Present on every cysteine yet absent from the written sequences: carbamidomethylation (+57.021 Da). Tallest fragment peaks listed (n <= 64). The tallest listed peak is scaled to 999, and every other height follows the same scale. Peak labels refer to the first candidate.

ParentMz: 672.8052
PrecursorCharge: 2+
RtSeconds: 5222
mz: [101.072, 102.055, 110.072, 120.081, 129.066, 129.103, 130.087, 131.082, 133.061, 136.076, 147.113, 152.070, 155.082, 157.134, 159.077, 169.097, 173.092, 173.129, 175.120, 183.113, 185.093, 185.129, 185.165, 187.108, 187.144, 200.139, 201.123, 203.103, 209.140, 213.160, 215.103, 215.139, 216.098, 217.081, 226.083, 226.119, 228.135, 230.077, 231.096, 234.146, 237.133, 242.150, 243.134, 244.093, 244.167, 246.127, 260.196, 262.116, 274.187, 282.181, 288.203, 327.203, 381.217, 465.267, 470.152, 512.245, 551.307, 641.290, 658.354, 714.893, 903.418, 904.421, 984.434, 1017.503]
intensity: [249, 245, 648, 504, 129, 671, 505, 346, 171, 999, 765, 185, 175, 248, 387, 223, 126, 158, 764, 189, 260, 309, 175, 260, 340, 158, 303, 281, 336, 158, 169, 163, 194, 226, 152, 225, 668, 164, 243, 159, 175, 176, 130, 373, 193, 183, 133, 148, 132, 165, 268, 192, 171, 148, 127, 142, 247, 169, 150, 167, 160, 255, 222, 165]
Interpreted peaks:
y(1): 147.11
y(2): 234.15
y(3): 381.22
y(4): 512.25
y(5): 641.29
y(8): 984.43
b(2): 159.08
y(1)-H2O: 129.10
y(1)-NH3: 130.09
a(2): 131.08
immonium E: 102.06
immonium F: 120.08
Proposed peptides:
- SATTDDIEMFSK [99%]
Calculated mass: 1343.5915 Da
Backbone bonds with an ion: 7 of 11
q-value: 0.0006
Measured neutral mass: 1343.596 Da
Residues the ladder does not order: S1-A2, D5-I7

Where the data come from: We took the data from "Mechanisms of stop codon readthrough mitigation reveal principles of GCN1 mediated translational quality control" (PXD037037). Species listed for the study: Caenorhabditis elegans and Homo sapiens. Cleaved with trypsin. Mass spectrometer Q Exactive HF, fragmentation HCD.